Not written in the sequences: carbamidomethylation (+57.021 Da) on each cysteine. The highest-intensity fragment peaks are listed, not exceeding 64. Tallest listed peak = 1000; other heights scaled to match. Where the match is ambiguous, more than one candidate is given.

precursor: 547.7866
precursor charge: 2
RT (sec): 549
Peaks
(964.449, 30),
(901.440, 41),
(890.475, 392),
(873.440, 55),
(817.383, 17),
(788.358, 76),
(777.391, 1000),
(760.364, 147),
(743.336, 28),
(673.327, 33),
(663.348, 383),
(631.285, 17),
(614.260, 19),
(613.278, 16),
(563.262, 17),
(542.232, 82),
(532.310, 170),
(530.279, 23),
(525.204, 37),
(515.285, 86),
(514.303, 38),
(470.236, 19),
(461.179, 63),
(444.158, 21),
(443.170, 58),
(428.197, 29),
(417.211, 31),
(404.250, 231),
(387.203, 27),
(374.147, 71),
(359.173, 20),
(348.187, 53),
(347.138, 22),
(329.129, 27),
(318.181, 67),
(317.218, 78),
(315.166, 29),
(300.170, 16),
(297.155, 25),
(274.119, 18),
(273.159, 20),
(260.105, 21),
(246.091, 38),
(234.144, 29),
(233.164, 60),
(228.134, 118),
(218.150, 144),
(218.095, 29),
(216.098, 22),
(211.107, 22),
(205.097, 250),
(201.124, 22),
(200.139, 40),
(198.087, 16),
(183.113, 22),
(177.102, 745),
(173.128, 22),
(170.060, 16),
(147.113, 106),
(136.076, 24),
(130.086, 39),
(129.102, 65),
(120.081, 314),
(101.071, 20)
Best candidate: GFINMQSVAK (confidence 99%)
PTMs: none; Elemental formula: C48H79N13O14S; Monoisotopic mass: 1093.5590 Da; Error: -0.3 ppm; Observed mass: 1093.559 Da; Residues whose order the peaks leave open: G1-F2
Assignments:
* 147.113 = y1
* 218.150 = y2
* 317.218 = y3
* 404.250 = y4
* 532.310 = y5
* 663.348 = y6
* 777.391 = y7
* 890.475 = y8
* 205.097 = b2
* 318.181 = b3
* 563.262 = b5
* 129.102 = y1-H2O
* 130.086 = y1-NH3
* 200.139 = y2-H2O
* 201.124 = y2-NH3
* 514.303 = y5-H2O
* 515.285 = y5-NH3
* 760.364 = y7-NH3
* 300.170 = b3-H2O
* 177.102 = a2
* 198.087 = internal QS-H2O
* 216.098 = internal QS
* 218.095 = internal NM-CO
* 228.134 = internal IN
* 246.091 = internal NM
* 260.105 = internal MQ
* 297.155 = internal QSV-H2O
* 315.166 = internal QSV
* 329.129 = internal MQS-H2O
* 347.138 = internal MQS
* 359.173 = internal INM
* 374.147 = internal NMQ
* 461.179 = internal NMQS
* 101.071 = Imm-Q
* 120.081 = Imm-F

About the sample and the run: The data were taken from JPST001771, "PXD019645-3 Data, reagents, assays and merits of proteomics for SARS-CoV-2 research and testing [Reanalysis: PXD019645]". Conditions of this sample: material: cells. The enzyme used for digestion was trypsin. The instrument used was Orbitrap Fusion Lumos.